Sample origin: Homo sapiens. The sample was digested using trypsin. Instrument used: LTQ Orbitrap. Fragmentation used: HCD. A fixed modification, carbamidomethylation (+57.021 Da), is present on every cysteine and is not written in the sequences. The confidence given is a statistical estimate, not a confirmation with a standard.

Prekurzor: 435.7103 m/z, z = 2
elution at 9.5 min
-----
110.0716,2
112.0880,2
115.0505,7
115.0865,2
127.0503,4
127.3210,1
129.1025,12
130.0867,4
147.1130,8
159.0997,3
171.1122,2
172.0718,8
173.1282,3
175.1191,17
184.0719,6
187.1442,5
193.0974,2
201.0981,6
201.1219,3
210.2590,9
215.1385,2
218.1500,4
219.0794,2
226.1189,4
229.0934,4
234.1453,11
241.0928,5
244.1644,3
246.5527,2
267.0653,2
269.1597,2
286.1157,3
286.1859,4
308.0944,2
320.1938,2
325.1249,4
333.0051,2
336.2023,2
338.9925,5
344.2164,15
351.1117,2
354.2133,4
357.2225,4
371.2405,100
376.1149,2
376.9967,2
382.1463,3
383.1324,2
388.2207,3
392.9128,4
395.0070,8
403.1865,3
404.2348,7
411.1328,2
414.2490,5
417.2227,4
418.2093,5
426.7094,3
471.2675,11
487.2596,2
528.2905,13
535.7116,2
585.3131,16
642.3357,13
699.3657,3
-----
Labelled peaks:
115.0505,b2
172.0718,b3
201.0981,a4
226.1189,int GAP
229.0934,b4
269.1597,y2-NH3
286.1157,b5
286.1859,y2
325.1249,b6-H2O
357.2225,y3
382.1463,b7-H2O
414.2490,y4
426.7094,precursor-H2O 2+
471.2675,y5
528.2905,y6
585.3131,y7
642.3357,y8
699.3657,y9
Candidate sequences:
#1 GGGGGGGGGAPR[Methyl] [70%]
Observed mass: 869.406 Da